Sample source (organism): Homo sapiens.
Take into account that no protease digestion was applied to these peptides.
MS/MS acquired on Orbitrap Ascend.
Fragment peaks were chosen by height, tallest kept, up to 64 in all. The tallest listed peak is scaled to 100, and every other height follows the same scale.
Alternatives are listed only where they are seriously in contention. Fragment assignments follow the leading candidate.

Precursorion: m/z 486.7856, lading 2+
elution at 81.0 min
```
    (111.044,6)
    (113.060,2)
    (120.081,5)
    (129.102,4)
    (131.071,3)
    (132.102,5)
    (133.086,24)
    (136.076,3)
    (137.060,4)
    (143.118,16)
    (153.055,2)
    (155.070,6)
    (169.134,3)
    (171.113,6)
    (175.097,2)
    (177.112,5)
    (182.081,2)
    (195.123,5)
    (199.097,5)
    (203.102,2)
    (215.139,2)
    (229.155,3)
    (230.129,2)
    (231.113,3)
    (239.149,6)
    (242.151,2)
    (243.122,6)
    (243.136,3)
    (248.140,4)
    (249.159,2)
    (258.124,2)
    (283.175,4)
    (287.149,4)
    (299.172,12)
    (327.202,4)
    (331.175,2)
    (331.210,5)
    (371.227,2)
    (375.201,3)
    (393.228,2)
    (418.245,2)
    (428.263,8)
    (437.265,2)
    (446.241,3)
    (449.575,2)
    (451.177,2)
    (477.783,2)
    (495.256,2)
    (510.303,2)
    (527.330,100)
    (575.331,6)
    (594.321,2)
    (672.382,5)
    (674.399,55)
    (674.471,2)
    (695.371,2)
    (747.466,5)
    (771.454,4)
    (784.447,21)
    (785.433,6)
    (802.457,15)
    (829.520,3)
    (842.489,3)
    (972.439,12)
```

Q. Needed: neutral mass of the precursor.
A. Evaluating 2 × (m/z − 1.00728) gives 971.557 Da.

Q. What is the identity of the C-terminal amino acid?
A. Residue: valine (V).

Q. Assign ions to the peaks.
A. 331.210 (y3 +GRV), 527.330 (y5 +PV), 674.399 (y6 +F), 802.457 (y7 +Q), 171.113 (b2 +GL), 299.172 (b3 +Q), 446.241 (b4 +F), 510.303 (y5-NH3), 785.433 (y7-NH3), 143.118 (a2), 418.245 (a4), 477.783 (p-H2O++), 242.151 (int(LQ)), 120.081 (F immonium)

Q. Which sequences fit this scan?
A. GLQFPVGRV, very strong

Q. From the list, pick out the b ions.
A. b2, b3 and b4.

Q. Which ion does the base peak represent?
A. The ion y5 gives the peak at m/z 527.330; it corresponds to the last 5 residues (PVGRV), charge 1+.

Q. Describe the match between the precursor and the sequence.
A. The mass error is +1.4 ppm, as the calculated m/z is 486.7849.